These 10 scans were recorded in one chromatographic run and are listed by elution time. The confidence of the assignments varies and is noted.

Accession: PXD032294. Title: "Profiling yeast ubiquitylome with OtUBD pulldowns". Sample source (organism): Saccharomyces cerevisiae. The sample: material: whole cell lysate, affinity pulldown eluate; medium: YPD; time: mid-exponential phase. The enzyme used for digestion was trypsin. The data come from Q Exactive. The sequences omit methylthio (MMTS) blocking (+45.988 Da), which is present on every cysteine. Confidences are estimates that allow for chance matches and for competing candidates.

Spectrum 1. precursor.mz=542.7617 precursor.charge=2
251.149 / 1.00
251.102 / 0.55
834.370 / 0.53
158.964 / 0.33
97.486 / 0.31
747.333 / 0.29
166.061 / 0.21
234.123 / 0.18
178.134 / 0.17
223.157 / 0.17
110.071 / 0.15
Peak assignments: H immonium at 110.07; a2 at 223.16; b2 at 251.15; y6 at 747.33; y7 at 834.37
Proposed peptides:
  LHSHFDNSK, 90%
PTMs: none; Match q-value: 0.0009

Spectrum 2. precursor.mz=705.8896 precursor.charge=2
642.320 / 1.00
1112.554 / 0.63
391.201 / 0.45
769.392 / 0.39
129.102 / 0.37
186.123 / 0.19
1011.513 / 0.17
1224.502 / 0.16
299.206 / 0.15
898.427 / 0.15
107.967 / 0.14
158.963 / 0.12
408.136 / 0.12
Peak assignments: b2 at 186.12; b3 at 299.21; y6 at 769.39; y7 at 898.43; y8 at 1011.51; y9 at 1112.55
Proposed peptides:
  GKITLESHEIQR, 90%
PTMs: none; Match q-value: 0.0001

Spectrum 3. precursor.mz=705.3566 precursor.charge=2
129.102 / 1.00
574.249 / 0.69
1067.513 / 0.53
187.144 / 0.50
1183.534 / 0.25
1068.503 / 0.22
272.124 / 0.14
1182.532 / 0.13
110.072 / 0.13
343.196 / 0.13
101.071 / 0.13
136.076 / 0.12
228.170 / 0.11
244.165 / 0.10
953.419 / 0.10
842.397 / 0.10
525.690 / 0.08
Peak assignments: Q immonium at 101.07; y1-H2O at 129.10; Y immonium at 136.08; b2 at 228.17; y2 at 244.17; b3 at 343.20; y7 at 842.40; y8-NH3 at 953.42; y9 at 1067.51; y10 at 1182.53
Proposed peptides:
  VKDPQSYSFNPK, 90%
PTMs: none; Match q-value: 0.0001

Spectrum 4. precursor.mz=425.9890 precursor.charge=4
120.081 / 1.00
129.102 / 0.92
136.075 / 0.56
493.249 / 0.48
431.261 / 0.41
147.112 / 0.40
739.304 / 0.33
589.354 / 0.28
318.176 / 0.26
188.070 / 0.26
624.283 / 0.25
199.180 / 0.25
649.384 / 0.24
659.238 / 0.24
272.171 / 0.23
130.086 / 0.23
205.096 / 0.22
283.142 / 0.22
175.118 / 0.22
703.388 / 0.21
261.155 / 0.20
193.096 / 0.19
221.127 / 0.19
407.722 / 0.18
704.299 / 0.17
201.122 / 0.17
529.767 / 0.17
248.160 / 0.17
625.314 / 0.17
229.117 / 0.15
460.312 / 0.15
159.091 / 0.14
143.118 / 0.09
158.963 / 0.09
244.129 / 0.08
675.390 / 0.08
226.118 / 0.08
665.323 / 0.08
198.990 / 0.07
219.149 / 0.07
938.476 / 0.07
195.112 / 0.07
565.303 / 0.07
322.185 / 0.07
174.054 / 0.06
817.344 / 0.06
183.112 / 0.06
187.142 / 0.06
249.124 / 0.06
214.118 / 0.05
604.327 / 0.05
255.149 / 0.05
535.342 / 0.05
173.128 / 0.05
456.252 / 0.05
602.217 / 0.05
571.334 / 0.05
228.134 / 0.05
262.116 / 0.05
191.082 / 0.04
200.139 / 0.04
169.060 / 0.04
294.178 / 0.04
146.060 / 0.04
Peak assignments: y1-H2O at 129.10; y1-NH3 at 130.09; y1 at 147.11; y2-NH3 at 244.13; y2 at 261.16; y3 at 318.18; b7^2 at 407.72; y4 at 431.26; b8^2 at 456.25; b9^2 at 529.77
Proposed peptides:
  IKDSDRVPM[+15.9949]VLIGNK, 99%
PTMs: oxidation on M9; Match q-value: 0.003

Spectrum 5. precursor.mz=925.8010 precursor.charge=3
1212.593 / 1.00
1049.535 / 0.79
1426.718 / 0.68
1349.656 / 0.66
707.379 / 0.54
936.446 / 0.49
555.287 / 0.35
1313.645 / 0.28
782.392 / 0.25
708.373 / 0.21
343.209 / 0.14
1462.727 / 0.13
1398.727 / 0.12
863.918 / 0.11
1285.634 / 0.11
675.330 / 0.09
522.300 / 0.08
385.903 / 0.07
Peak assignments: b3 at 343.21; y4 at 522.30; b5 at 555.29; y11^2 at 675.33; y6 at 707.38; b14^2 at 782.39; b15^2 at 863.92; y8 at 936.45; y9 at 1049.54; y10 at 1212.59; a12 at 1285.63; b12 at 1313.65; y11 at 1349.66; a13 at 1398.73; b13 at 1426.72; y12 at 1462.73
Proposed peptides:
  SVRPDQTSQTNVLHYLNDGQVTFR, 90%
PTMs: none; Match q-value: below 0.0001

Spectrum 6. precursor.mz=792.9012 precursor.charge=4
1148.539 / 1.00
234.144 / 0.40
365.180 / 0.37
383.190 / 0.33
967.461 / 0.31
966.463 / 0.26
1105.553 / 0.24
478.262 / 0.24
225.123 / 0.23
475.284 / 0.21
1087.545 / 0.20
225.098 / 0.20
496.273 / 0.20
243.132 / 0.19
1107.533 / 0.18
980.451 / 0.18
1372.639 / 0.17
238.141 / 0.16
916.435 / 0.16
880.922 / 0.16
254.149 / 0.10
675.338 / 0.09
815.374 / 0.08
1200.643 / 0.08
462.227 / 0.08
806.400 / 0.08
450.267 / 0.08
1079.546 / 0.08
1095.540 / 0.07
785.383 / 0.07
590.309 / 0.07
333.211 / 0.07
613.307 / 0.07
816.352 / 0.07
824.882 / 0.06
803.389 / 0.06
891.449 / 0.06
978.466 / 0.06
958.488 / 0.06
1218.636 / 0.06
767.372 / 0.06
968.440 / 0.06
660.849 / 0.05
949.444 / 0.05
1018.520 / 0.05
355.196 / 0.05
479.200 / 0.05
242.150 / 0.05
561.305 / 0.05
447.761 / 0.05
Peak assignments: int. SH at 225.10; b2-H2O at 225.12; y2 at 234.14; int. LQ at 242.15; b2 at 243.13; y3 at 333.21; b4-H2O at 383.19; y5 at 475.28; b5-H2O at 496.27; y6 at 590.31; b13-NH3^2 at 660.85; y8 at 806.40; y16-H2O^2 at 815.37; y17^2 at 880.92; y18^2 at 916.44; y10 at 980.45; b10-H2O at 1018.52; y22^2 at 1095.54; b11-H2O at 1105.55; y12 at 1148.54; b12-H2O at 1218.64; y14 at 1372.64
Proposed peptides:
  ELGTLLSHQGSITALQFSHPASSSEDAAVSK, 90%
PTMs: none; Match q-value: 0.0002
Likely interfering peptide: ESYVDKHPVVTFNQETDVIYQNVSAER, charge 4, m/z 792.64; its peaks: y4 at 462.23; y6 at 675.34; y8 at 966.46; y9 at 1079.55

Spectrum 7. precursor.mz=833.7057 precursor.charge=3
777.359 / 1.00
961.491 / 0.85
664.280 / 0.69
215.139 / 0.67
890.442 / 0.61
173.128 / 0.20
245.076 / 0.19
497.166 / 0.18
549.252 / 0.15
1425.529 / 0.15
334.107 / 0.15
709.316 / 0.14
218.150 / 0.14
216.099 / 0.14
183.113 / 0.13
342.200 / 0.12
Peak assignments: y2 at 218.15; int. DE at 245.08; b3 at 334.11; int. LLD at 342.20; b4 at 497.17; y5 at 549.25; y6 at 664.28; b6 at 709.32; y7 at 777.36; y8 at 890.44; y9 at 961.49; b13 at 1425.53
Proposed peptides:
  AM[+15.9949]DYVLDDNADEGLALLDESDAK, 90%
PTMs: oxidation on M2; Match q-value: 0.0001

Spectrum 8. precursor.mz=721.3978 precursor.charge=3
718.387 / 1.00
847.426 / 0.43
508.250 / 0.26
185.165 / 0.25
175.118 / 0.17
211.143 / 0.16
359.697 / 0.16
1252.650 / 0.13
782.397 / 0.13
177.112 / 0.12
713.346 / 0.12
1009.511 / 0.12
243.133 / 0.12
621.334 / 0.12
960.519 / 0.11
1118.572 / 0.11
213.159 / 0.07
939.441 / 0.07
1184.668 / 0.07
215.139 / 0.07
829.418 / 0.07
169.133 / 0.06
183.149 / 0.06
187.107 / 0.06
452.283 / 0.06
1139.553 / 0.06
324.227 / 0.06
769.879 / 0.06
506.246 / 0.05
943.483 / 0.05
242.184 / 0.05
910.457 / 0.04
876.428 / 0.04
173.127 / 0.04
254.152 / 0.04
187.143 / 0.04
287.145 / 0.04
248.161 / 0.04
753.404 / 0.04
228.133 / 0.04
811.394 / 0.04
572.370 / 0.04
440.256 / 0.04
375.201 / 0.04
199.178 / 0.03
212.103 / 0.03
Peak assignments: y1 at 175.12; int. IP-CO at 183.15; int. TI-CO at 187.14; int. IP at 211.14; int. TI at 215.14; b2 at 242.18; int. IE at 243.13; int. IPL at 324.23; y6^2 at 359.70; int. PLLQ at 452.28; y4 at 508.25; y5 at 621.33; y6 at 718.39; y7-H2O at 829.42; y7 at 847.43; y8-NH3 at 943.48; y8 at 960.52; y10 at 1118.57; b11-H2O at 1184.67
Proposed peptides:
  KIPLLQTSYGTIEPLGFER, 90%
PTMs: none; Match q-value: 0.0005

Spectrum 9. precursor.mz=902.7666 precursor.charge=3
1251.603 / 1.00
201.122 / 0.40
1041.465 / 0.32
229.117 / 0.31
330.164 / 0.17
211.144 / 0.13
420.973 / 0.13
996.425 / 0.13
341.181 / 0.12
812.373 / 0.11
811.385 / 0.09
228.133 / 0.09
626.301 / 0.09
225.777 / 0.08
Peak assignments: a2 at 201.12; int. PI at 211.14; b2 at 229.12; b3 at 330.16; y11^2 at 626.30; y7 at 811.39; y9 at 1041.47; y11 at 1251.60
Proposed peptides:
  DLTPIIDDEENSIPLTEFDLSDSK, 60%

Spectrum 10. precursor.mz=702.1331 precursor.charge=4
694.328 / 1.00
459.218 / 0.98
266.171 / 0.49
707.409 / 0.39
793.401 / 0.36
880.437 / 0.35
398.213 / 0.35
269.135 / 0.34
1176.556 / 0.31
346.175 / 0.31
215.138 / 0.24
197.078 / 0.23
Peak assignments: int. PFT at 346.18; y3 at 398.21; b5 at 694.33; y6 at 707.41; b6 at 793.40; b7 at 880.44
Proposed peptides:
  RLM[+15.9949]YNVSPFTYVVQALVTPLVHNK, 60%